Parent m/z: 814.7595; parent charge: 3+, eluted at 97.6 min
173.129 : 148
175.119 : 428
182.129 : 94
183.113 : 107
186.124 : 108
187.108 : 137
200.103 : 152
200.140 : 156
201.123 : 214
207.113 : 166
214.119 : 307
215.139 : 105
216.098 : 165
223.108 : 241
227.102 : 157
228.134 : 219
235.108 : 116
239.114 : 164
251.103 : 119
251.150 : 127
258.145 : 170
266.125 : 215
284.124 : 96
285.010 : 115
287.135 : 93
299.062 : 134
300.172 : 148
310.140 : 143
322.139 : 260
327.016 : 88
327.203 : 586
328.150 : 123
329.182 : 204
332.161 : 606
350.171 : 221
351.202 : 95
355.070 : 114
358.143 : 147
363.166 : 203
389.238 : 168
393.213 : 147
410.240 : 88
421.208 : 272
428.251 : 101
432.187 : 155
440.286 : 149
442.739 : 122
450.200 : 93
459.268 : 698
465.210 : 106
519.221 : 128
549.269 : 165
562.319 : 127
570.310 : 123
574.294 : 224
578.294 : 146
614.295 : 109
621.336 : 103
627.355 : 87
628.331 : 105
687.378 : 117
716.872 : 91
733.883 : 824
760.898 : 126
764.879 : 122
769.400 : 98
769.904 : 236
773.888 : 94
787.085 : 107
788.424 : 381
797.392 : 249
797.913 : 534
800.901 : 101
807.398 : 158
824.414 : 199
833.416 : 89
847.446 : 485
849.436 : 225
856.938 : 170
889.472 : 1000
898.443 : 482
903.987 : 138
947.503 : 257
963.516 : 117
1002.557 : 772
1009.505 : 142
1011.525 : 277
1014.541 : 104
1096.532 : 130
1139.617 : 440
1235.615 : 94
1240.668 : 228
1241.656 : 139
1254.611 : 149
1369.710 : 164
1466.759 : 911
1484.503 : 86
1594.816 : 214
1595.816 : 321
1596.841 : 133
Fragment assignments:
173.129	internal SL-CO
175.119	y1+
183.113	internal SL-H2O
187.108	b2+
200.103	internal AQ
201.123	internal SL
207.113	internal YA-CO
215.139	internal LT
216.098	internal QS
223.108	internal SY-CO
227.102	internal PE
228.134	internal VGA
235.108	internal YA
239.114	internal TH
251.103	internal SY
251.150	internal HL
287.135	internal AQS
310.140	internal PET-H2O
322.139	internal SYA
328.150	internal PET
329.182	internal QSL
332.161	b3-H2O+
350.171	b3+
363.166	internal YAQ
393.213	a4+
421.208	b4+
428.251	internal QSLV
450.200	internal SYAQ
459.268	y4+
465.210	internal PETH
549.269	b5+
570.310	y10++
574.294	y5+
578.294	internal PETHL
687.378	y6+
733.883	y13++
769.400	y14++
788.424	y7+
797.913	y15++
847.446	y16++
889.472	y8+
903.987	y17++
947.503	y18++
1002.557	y9+
1011.525	y19++
1139.617	y10+
1240.668	y11+
1369.710	y12+
1466.759	y13+
1594.816	y15+
1595.816	y15+ isotope
Peptide: VSYAQSLVGAPETHLTTLDNGLR (99%)
Modifications: none; Error: +0.7 ppm; Explained intensity: 65%; Cleavages seen: 19 of 22; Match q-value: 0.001; Peptide ends: one end was not made by the enzyme

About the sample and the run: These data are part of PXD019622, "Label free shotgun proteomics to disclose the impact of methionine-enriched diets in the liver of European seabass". Sample: Dicentrarchus labrax. Conditions of this sample: material: liver; time: 85 days of feeding. Enzymatic digestion was performed using trypsin. Instrument used: Q Exactive.